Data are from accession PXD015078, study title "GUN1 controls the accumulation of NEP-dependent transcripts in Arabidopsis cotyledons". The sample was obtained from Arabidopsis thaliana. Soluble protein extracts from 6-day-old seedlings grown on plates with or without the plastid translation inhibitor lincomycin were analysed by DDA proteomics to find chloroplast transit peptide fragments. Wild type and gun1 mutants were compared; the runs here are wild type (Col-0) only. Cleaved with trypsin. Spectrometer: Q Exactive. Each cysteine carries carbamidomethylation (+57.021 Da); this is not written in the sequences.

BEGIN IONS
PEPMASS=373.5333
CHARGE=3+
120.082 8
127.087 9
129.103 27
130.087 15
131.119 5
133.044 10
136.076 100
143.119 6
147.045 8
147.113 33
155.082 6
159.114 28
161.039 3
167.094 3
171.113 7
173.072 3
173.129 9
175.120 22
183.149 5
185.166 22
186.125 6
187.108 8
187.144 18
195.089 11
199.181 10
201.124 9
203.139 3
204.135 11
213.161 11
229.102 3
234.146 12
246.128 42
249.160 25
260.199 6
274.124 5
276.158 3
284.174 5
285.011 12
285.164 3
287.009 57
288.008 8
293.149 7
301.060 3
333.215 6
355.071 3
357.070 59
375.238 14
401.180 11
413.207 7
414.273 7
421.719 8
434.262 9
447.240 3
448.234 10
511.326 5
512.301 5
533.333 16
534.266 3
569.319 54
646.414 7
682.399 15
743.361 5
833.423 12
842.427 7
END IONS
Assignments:
- 175.120: y1+
- 375.238: y3+
- 512.301: y4+
- 569.319: y5+
- 285.164: y5++
- 682.399: y6+
- 842.427: y7+
- 421.719: y7++
- 276.158: y5-H2O++
- 413.207: y7-NH3++
- 249.160: a2+
- 133.044: immonium C(cam)
- 136.076: immonium Y
Match: YICIGHTVR
ID confidence: very high, 99%
Chemical formula: C49H79N15O13S
Calculated monoisotopic mass: 1117.5702 Da
Precursor error: +7.0 ppm
Matched intensity: 32%
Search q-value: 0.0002
Order taken from the database: Y1-I2, T7-V8